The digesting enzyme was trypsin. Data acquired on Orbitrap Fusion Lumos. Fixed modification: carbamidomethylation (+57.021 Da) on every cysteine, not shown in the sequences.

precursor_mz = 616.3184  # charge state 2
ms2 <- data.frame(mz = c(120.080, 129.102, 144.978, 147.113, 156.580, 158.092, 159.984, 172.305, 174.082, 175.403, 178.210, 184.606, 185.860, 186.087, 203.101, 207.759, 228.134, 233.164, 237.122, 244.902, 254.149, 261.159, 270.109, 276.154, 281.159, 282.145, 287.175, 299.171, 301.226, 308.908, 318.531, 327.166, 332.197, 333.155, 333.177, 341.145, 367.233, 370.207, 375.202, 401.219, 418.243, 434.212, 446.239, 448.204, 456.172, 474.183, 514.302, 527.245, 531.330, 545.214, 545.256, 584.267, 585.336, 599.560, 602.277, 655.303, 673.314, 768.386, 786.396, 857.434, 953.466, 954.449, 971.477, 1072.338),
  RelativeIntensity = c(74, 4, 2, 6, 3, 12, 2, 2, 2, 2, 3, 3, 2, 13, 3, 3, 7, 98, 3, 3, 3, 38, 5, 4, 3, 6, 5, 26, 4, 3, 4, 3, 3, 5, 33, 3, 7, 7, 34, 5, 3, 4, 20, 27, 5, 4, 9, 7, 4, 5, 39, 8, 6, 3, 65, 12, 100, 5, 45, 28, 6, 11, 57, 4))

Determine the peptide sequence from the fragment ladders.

Taking the precursor at m/z 616.3184 with its charge of 2+, we get a neutral mass of 1230.622 Da.

From a start of water plus a proton (19.018), the y ions read from the C-terminal end:
y1 147.113: +128.095 = K
y2 276.154: +129.041 = E
y3 333.177: +57.023 = G
y4 448.204: +115.027 = maybe D
y5 545.256: +97.052 = P
y6 602.277: +57.021 = G
y7 673.314: +71.037 = A
y8 786.396: +113.082 = L/I
y9 857.434: +71.038 = A
y10 971.477: +114.043 = N
Last y ion to MH+: 260.15 = possibly F + L/I (order not shown)

b fragments, read from the N-terminus, starting with one proton (1.007):
b2 261.159: +260.152 = possibly F + L/I (order not shown)
b3 375.202: +114.043 = N
b4 446.239: +71.037 = A

That gives [260.152]NALAGP[115.027]GEK; these steps do not settle the rest. L = Leu or Ile.

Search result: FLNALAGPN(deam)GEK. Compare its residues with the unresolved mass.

260.152 Da is FL, whose residues add up to 260.152.
115.027 Da is N(deam), whose residues add up to 115.027.
Calculated mass 1230.624 Da; observed 1230.622 Da.

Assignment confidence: 99%
Interpreted peaks: imm(F) at 120.080 | y1-H2O at 129.102 | y1 at 147.113 | internal NA-CO at 158.092 | internal NA at 186.087 | internal LN at 228.134 | a2 at 233.164 | b2 at 261.159 | internal GPN(deam) at 270.109 | y2 at 276.154 | internal LNA at 299.171 | y3 at 333.177 | internal AGPN(deam) at 341.145 | internal NALA at 370.207 | b3 at 375.202 | a4 at 418.243 | b4 at 446.239 | y4 at 448.204 | y5-H2O at 527.245 | y5 at 545.256 | y6-H2O at 584.267 | y6 at 602.277 | y7-H2O at 655.303 | y7 at 673.314 | y8-H2O at 768.386 | y8 at 786.396 | y9 at 857.434 | y10-H2O at 953.466 | y10-NH3 at 954.449 | y10 at 971.477